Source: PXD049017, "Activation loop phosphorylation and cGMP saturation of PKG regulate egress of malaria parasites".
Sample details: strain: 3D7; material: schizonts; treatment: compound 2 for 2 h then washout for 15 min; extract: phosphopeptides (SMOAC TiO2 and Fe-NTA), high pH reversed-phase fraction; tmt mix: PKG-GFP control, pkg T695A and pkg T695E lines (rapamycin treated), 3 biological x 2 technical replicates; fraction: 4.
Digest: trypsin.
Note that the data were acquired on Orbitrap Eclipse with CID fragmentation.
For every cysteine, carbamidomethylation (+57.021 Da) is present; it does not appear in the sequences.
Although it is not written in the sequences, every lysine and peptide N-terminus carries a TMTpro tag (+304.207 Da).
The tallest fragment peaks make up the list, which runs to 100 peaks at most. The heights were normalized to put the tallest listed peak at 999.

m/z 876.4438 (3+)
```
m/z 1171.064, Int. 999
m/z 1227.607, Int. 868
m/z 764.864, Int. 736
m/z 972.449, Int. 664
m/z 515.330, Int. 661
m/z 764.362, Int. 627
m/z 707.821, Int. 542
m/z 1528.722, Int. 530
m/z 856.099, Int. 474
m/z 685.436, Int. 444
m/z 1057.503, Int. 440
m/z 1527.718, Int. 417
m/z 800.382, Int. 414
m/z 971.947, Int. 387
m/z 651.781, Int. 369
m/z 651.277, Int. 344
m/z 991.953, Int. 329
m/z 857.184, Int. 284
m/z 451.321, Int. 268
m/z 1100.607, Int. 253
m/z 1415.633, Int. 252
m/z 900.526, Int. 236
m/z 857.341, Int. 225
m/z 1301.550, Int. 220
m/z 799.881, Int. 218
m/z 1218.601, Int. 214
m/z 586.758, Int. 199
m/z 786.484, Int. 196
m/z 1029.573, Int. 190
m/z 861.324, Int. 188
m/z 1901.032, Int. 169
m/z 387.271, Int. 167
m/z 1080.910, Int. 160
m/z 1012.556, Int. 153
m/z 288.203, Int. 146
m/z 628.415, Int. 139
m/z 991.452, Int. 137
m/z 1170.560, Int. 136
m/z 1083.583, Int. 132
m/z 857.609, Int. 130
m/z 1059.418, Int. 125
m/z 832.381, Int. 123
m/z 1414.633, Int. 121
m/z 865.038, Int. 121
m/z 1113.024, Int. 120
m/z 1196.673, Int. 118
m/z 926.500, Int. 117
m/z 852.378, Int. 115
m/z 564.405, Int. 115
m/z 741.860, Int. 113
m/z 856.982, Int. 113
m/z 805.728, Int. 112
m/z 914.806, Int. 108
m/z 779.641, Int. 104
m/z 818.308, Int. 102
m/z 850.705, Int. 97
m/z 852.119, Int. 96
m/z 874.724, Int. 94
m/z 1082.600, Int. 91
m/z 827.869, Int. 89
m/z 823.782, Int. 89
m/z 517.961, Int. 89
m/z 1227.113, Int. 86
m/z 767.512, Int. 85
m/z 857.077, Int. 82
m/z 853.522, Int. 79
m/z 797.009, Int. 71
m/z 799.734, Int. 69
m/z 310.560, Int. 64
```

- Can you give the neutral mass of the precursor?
  Applying (m/z − 1.00728) × 3 yields 2626.310 Da.

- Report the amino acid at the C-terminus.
  Residue: arginine (R).

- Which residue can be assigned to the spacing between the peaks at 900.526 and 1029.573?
  The separation is 129.047, consistent with glutamate (E) at residue mass 129.043.

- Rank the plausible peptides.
  S[Phospho]LDDEDLELIAENTGIQVIR [0.99]

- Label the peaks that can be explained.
  515.33: y4; 1528.72: b10 13C; 685.44: y6; 1527.72: b10; 1100.61: y10; 900.53: y8; 1301.55: b8; 786.48: y7; 1029.57: y9; 387.27: y3; 288.20: y2; 628.42: y5; 1083.58: y10-NH3; 1059.42: b6; 1414.63: b9; 1196.67: y11-NH3; 1082.60: y10-H2O

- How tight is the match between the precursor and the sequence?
  The expected m/z is 876.4427, making the error +1.2 ppm.

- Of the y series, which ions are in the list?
  y2, y3, y4, y5, y6, y7, y8, y9 and y10.